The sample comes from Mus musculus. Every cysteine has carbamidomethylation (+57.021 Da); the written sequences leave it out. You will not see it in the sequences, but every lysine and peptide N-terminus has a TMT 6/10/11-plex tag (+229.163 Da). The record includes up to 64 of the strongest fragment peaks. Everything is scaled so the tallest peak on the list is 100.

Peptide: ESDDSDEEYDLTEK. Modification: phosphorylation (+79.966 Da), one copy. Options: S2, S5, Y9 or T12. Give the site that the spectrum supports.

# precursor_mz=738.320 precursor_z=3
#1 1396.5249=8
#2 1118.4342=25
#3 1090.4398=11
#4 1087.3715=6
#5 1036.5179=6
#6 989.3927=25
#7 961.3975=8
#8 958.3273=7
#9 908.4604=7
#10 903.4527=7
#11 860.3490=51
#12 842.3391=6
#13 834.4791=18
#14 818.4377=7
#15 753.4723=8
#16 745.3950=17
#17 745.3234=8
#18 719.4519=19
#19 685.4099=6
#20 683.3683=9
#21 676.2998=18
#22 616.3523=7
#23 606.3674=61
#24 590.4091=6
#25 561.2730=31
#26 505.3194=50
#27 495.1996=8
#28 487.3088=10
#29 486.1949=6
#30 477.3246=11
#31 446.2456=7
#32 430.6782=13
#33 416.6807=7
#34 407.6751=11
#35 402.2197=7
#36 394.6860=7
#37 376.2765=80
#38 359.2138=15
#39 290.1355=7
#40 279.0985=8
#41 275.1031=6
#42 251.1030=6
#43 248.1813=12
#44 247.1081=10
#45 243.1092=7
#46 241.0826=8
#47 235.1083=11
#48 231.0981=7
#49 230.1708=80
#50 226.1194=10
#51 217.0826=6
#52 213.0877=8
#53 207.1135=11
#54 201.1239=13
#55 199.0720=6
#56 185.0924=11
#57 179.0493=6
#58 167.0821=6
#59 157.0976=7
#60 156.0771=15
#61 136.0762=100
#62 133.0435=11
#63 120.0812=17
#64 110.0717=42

S5 carries the modification: ESDDS[Phospho]DEEYDLTEK. b2 at 446.2456, b3 at 561.2730 and b4 at 676.2998: consistent with S5, not with S2. S5, not Y9, is consistent with b6 at 958.3273 and b7 at 1087.3715. When tested against y3 at 606.3674, y4 at 719.4519 and y5 at 834.4791, the placement at S5 holds and the placement at T12 does not.

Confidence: 99%
Fragment matches:
mz,ion
136.08,immonium Y
213.09,internal TE-18
230.17,tag ion
231.10,internal TE
251.10,internal YD-28
279.10,internal YD
359.21,b1
376.28,y1
446.25,b2
487.31,y2-18
505.32,y2
561.27,b3
606.37,y3
676.30,b4
719.45,y4
745.32,b5-98
834.48,y5
860.35,b6-98
958.33,b6
989.39,b7-98
1087.37,b7
1118.43,b8-98
1396.52,b10-98